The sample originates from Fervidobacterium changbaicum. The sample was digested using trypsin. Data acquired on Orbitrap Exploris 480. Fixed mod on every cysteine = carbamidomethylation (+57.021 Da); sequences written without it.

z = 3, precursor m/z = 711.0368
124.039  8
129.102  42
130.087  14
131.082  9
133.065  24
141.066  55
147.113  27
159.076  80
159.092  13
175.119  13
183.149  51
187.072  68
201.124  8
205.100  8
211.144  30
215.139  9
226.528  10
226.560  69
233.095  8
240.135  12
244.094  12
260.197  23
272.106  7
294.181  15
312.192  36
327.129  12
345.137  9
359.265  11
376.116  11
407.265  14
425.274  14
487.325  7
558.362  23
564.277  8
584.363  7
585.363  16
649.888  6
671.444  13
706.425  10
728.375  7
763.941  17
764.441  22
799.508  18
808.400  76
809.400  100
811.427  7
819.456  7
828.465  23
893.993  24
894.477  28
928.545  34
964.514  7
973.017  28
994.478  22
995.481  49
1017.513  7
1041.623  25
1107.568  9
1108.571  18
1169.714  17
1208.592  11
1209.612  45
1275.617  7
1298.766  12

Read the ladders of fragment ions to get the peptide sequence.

Precursor m/z 711.0368 at 3+ works out to 2130.089 Da neutral mass.

y ladder from the C-terminus, baseline water + proton = 19.018:
y1 147.113: +128.095 = K
y2 260.197: +113.084 = L/I
y3 359.265: +99.068 = V
y4 487.325: +128.060 = Q
y5 558.362: +71.037 = A
y6 671.444: +113.082 = L/I
y7 799.508: +128.064 = Q
y8 928.545: +129.037 = E
y9 1041.623: +113.078 = L/I
y10 1169.714: +128.091 = K
y11 1298.766: +129.052 = E
Spacing between the final y ion and MH+: 832.33 = residues not identified by this step

b ladder, starting at 1.007 for a proton, read from the N-terminus:
b? 187.072: +186.065 = tentatively W, or A + D, or E + G, order unknown
b? 244.094: +57.022 = G
b? 345.137: +101.043 = T

From b 345.137, y 1298.766 and the neutral mass: 488.20 = residues not identified by this step

That gives (186.065 Da)GT(488.20 Da)EKLEQLAQVLK; these steps do not settle the rest. Mass does not tell L from I, so L stands for either.

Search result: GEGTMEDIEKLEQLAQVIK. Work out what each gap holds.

- GE: calculated 186.064, observed 186.065
- MEDI: calculated 488.194, observed 488.20
The peptide's calculated mass is 2130.088 Da.

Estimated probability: 0.99
Fragment ions: 147.113 is y1 | 260.197 is y2 | 359.265 is y3 | 487.325 is y4 | 558.362 is y5 | 671.444 is y6 | 799.508 is y7 | 928.545 is y8 | 1041.623 is y9 | 1169.714 is y10 | 585.363 is y10++ | 1298.766 is y11 | 649.888 is y11++ | 706.425 is y12++ | 763.941 is y13++ | 828.465 is y14++ | 893.993 is y15++ | 973.017 is y17++ | 187.072 is b2 | 244.094 is b3 | 345.137 is b4 | 129.102 is y1-H2O | 130.087 is y1-NH3 | 819.456 is y14-H2O++ | 964.514 is y17-NH3++ | 327.129 is b4-H2O | 159.076 is a2 | 376.116 is internal MED | 764.441 is y13++ isotope